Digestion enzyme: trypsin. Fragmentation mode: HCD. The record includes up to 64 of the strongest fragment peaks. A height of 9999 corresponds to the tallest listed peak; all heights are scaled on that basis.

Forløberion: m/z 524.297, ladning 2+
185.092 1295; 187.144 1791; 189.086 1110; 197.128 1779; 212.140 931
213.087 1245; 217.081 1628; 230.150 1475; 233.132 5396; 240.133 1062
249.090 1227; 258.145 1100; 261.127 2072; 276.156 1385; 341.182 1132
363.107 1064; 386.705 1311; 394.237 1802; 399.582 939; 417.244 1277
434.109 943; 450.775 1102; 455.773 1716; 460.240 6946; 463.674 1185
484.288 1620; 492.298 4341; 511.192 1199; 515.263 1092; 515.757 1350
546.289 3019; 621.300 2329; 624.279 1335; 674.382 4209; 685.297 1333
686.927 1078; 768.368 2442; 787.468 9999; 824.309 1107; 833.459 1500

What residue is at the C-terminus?
It is arginine (R).

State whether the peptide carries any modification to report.
Yes, the peptide is modified: oxidation on M1.

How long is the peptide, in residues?
It contains 8 residues.

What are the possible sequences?
1. M[Oxidation]ILKELER - 0.99

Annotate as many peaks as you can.
ion	m/z
y6	787.468
a2	233.132
p-CH4SO 2+	492.298
y5	674.382
y4	546.289
b2	261.127
y6 2+	394.237
b2-CH4SO	197.128
y3	417.244
y7 2+	450.775